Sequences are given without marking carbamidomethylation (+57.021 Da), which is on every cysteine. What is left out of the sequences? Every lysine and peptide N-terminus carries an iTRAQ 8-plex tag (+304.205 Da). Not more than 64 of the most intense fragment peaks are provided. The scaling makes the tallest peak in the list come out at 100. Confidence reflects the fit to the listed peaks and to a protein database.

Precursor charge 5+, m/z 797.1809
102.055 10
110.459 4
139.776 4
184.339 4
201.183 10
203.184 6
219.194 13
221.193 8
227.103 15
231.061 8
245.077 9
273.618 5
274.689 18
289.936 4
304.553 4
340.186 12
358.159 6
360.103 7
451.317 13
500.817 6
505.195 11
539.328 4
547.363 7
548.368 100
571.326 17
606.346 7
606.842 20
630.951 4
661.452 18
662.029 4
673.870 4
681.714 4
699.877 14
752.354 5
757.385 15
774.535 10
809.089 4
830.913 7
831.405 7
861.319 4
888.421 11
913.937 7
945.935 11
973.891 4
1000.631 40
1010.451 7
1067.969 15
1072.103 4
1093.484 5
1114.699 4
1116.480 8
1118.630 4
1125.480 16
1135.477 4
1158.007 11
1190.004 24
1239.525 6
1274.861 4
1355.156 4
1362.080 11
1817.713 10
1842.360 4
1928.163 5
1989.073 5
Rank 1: M(ox)KQEAGEDM(ox)DDEDDEVEDLM(ox)PEILPK
Est. probability: 0.99
PTMs: oxidation on M1, oxidation on M9 and oxidation on M20
Elemental formula: C145[13C]21H269N38[15N]3O64S3
Cleavages seen: 17 of 25
Explained peaks: y2 548.368, y6 1000.631, b15^2 1190.004, b5^2 606.842, y2^2 274.689, y3 661.452, b4^2 571.326, b14^2 1125.480, b8^2 757.385, int(PE) 227.103, b13^2 1067.969, b7^2 699.877, y1 451.317, int(PEI) 340.186, b10^2 888.421, b11^2 945.935, int(EDLM(ox)) 505.195, immonium E 102.055, y4 774.535, int(ED) 245.077, int(DD) 231.061, b14-H2O^2 1116.480, b12^2 1010.451, b9^2 iso1 831.405, int(DDE) 360.103, b9^2 830.913, y6^2 500.817, int(EVE) 358.159, b16^2 1239.525

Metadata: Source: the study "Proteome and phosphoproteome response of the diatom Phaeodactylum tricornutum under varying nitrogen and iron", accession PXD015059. Sample species: Phaeodactylum tricornutum. Experimental condition: material: cells; fraction: fraction 2. Recorded on LTQ Orbitrap Velos.